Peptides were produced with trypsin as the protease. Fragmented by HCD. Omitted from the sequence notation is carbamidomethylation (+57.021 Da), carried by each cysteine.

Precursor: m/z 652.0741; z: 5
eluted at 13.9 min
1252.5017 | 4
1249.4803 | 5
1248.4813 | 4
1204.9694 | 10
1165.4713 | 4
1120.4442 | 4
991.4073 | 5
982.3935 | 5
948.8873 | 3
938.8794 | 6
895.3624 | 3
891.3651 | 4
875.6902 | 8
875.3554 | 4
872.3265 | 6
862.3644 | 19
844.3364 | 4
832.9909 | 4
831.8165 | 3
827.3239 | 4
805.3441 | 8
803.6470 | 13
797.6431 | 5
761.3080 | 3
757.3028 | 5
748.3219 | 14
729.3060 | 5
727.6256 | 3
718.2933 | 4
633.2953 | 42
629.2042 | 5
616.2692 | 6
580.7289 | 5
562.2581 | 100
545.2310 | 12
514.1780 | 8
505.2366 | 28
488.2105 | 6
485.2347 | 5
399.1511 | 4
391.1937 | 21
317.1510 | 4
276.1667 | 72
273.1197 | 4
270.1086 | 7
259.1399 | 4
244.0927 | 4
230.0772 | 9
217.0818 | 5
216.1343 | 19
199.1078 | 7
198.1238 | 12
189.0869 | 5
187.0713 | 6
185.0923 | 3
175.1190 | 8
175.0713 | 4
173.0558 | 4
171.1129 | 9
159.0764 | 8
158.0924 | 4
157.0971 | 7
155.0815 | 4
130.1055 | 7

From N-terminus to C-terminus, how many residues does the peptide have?
Its length is 30 residues.

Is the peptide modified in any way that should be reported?
No, none to report.

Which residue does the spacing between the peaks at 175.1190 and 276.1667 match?
The step is 101.0477; threonine (T) has residue mass 101.0477 and matches it.

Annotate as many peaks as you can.
  175.1190 y1 +R
  276.1667 y2 +T
  391.1937 y3 +D
  505.2366 y4 +N
  562.2581 y5 +G
  633.2953 y6 +A
  317.1510 y6²⁺
  748.3219 y7 +D
  805.3441 y8 +G
  862.3644 y9 +G
  991.4073 y10 +E
  1165.4713 y12 +SS
  1252.5017 y13 +S
  216.1343 b2 +KS
  157.0971 b3²⁺ +P
  485.2347 b5 +GD
  729.3060 b7 +ED
  844.3364 b8 +D
  545.2310 b14³⁺
  938.8794 b16²⁺ +EN
  875.3554 b24³⁺
  158.0924 y1-NH3
  259.1399 y2-NH3
  488.2105 y4-NH3
  273.1197 y5-NH3²⁺
  616.2692 y6-NH3
  198.1238 b2-H2O
  199.1078 b2-NH3
  155.0815 int PG
  159.0764 int EG-CO
  173.0558 int GD
  175.0713 int SS
  185.0923 int SP
  187.0713 int EG
  189.0869 int SE-CO
  217.0818 int SE
  230.0772 int ND
  244.0927 int EN
  270.1086 int PGD
  399.1511 int PGDE
  514.1780 int PGDED
  629.2042 int PGDEDD
  875.6902 b24³⁺ isotope

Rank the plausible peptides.
KSPGDEDDKDCKEEENKSSSEGGDAGNDTR, 0.99